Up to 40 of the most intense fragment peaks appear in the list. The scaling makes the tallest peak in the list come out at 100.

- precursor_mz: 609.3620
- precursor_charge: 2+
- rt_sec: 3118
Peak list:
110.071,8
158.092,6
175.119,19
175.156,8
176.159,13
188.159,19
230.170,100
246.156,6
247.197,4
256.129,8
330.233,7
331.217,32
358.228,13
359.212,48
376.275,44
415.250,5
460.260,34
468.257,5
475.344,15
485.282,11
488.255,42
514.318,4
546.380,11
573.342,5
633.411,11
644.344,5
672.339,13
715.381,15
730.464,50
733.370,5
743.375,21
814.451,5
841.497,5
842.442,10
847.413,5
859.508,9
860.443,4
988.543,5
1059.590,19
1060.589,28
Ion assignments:
mz,ion
376.275,y1 +K(tmt)
475.344,y2 +V
546.380,y3 +A
633.411,y4 +S
730.464,y5 +P
859.508,y6 +E
359.212,b1 +(tmt)-E
488.255,b2 +E
672.339,b4 +PS
743.375,b5 +A
842.442,b6 +V
841.497,y6-H2O
331.217,a1
460.260,a2
644.344,a4
715.381,a5
814.451,a6
256.129,internal PSA
230.170,cleaved tag
First choice: (tmt)-EEPSAVK(tmt) 99%
Formula: C48[13C]8H94N10[15N]2O17
Calculated monoisotopic mass: 1216.7069 Da
Mass error: +2.1 ppm
Bond coverage: 6 of 6
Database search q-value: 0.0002
Protein: Proliferation marker protein Ki-67 (MKI67, P46013)
Location: 2735-2741
Neutral mass: 1216.709 Da

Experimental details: The sample was taken from Homo sapiens. Conditions of this sample: strain: KKU-213; material: biliary tract cancer cells; extract: whole proteome. The proteins were cleaved with trypsin. Spectrometer: Q Exactive.